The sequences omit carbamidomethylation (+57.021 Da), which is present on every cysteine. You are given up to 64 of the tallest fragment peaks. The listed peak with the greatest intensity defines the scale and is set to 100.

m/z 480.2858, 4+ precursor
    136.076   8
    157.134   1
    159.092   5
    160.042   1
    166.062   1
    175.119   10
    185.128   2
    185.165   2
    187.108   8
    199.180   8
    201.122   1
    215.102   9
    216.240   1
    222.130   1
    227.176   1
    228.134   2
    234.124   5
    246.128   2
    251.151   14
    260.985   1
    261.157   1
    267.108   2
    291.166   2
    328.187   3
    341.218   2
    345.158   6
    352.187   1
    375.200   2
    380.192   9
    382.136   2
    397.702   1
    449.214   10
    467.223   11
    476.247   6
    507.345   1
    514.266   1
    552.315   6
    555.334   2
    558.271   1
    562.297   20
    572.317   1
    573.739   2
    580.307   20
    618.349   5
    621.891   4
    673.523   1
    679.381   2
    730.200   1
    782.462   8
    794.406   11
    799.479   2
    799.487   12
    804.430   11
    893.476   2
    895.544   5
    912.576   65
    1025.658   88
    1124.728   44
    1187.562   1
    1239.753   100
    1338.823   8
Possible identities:
1) LHESIVDVIINLLQRR	99%
Mods: none | Formula: C85H148N26O24 | Protein match: dynamin GTPase (NEMVEDRAFT_v1g191557, A7SN34) | Position in protein: 468-483 | Protein's organism: Nematostella vectensis
Peak assignments: 175.119: y1, 799.487: y6, 912.576: y7, 1025.658: y8, 1124.728: y9, 1239.753: y10, 1338.823: y11, 251.151: b2, 380.192: b3, 467.223: b4, 580.307: b5, 679.381: b6, 794.406: b7, 397.702: b7^2, 893.476: b8, 555.334: y4-NH3, 782.462: y6-NH3, 895.544: y7-NH3, 449.214: b4-H2O, 562.297: b5-H2O, 552.315: a5, 187.108: int VD-CO, 199.180: int II-CO, 201.122: int SI, 215.102: int VD, 227.176: int II, 228.134: int IN, 267.108: int HE, 328.187: int IVD, 341.218: int IIN

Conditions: The sample was obtained from Nematostella vectensis. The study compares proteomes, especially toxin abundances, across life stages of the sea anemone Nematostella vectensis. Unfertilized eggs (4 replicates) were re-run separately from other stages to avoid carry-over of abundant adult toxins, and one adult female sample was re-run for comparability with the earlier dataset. The peptides result from digestion with trypsin. The instrument was Q Exactive. Charge deconvolution was applied to those fragments whose charge was readable.